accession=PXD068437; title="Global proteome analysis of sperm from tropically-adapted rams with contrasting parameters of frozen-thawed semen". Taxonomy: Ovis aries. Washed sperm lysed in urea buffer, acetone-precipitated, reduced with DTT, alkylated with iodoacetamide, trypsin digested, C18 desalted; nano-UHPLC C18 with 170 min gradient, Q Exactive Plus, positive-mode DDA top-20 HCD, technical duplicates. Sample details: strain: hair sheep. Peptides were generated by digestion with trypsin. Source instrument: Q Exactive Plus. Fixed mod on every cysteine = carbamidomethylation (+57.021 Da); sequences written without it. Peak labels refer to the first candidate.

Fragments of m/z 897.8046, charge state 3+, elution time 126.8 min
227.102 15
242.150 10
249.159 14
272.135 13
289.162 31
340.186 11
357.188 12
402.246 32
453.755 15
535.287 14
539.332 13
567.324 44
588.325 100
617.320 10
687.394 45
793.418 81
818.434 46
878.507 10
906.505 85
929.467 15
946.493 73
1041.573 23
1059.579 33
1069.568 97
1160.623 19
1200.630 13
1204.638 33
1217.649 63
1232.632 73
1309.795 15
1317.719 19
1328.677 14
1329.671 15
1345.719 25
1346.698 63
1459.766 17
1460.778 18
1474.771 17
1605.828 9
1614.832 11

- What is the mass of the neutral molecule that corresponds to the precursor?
  (m/z − 1.00728) × 3 = 2690.392 Da.

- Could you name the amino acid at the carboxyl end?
  Arginine (R).

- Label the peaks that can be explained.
  289.162: y2, 402.246: y3, 588.325: y4, 687.394: y5, 818.434: y6, 946.493: y7, 1059.579: y8, 1160.623: y9, 1217.649: y10, 1346.698: y11, 1459.766: y12, 357.188: b3, 567.324: b5, 793.418: b7, 906.505: b8, 453.755: b8++, 1069.568: b9, 535.287: b9++, 1232.632: b10, 1345.719: b11, 272.135: y2-NH3, 929.467: y7-NH3, 1200.630: y10-NH3, 1329.671: y11-NH3, 1328.677: b11-NH3, 539.332: a5, 878.507: a8, 1041.573: a9, 1204.638: a10, 1317.719: a11, 227.102: int. EP, 242.150: int. LQ, 340.186: int. EPL, 1460.778: y12 isotope

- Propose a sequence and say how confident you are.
  - RAEPLPEIYYIEGTLQMVWINR: 0.99

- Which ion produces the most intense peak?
  Assignment for m/z 588.325: y4, i.e. the last 4 residues (WINR), charge 1+.

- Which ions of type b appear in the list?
  b3, b5, b7, b8, b9, b10 and b11.